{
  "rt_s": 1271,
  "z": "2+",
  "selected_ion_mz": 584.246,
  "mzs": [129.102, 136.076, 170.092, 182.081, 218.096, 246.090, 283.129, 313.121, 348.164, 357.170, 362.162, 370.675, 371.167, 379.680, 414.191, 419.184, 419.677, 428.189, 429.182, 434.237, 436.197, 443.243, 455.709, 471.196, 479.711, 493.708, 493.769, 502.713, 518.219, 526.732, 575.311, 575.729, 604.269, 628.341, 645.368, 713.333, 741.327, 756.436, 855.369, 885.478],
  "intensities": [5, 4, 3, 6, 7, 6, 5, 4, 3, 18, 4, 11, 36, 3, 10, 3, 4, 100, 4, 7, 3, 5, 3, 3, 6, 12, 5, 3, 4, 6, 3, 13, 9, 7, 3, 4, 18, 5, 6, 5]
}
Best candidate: DSRSGTHNMY (99%)
Elemental formula: C46H70N16O18S | Calculated monoisotopic mass: 1166.4775 Da | Share of listed intensity explained: 68% | Bond coverage: 5 of 9 | Measured neutral mass: 1166.477 Da | Residues whose order the peaks leave open: S2-T6
Peak identities: 182.08 (y1), 313.12 (y2), 526.73 (y9 2+), 604.27 (b6), 741.33 (b7), 371.17 (b7 2+), 855.37 (b8), 428.19 (b8 2+), 493.71 (b9 2+), 518.22 (y9-NH3 2+), 362.16 (b7-H2O 2+), 419.18 (b8-H2O 2+), 419.68 (b8-NH3 2+), 713.33 (a7), 575.73 (precursor-NH3 2+), 218.10 (int NM-CO), 246.09 (int NM), 136.08 (Imm-Y)

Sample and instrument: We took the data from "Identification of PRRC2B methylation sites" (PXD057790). Species sampled: Homo sapiens. Recorded for this sample: strain: HEK 293T; extract: chymotrypsin digest. Peptides were produced with chymotrypsin as the protease. Spectra were recorded on Q Exactive using HCD fragmentation.